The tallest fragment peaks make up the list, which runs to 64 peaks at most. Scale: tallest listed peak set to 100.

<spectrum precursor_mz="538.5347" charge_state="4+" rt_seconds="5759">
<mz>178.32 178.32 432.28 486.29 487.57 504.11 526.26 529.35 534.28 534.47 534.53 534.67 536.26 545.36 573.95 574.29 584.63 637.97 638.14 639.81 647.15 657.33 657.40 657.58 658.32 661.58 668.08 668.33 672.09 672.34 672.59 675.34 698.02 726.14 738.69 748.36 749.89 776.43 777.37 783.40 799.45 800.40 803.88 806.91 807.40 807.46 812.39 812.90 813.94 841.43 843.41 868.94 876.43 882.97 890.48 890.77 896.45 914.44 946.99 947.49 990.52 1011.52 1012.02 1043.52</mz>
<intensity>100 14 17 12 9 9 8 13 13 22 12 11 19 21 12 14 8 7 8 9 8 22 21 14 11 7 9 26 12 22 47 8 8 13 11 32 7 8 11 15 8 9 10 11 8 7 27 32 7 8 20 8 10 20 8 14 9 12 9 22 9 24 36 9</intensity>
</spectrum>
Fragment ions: 432.28 y4, 545.36 y5 +L, 890.48 y15^2+, 529.35 z5, 657.40 z6 +Q, 749.89 z13^2+, 813.94 z14^2+ +K, 946.99 z16^2+ +EH, 658.32 b11^2+, 803.88 b13^2+ +YQ, 536.26 b13^3+, 573.95 b14^3+ +L, 526.26 c4, 783.40 c6 +KE, 914.44 c7 +M, 748.36 c12^2+, 812.39 c13^2+ +Q, 868.94 c14^2+ +L, 1011.52 c17^2+ +ATI, 534.28 prec-17^4+, 534.53 prec-17^4+ isotope, 574.29 b14^3+ isotope, 812.90 c13^2+ isotope, 1012.02 c17^2+ isotope
First choice: LEEHKEMAFLSYQLATIK
Probability correct: 0.99
Modifications: none
Chemical formula: C98H155N23O29S
Matched intensity: 39%
Backbone bonds with an ion: 11 of 17
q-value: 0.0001
Neutral mass: 2150.110 Da
Order not fixed by the main ion series: L1-E2, A8-S11, A15-I17

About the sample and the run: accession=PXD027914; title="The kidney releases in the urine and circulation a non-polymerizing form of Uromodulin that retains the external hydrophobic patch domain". The digest was prepared with trypsin. Fragment ions were generated by EThcD.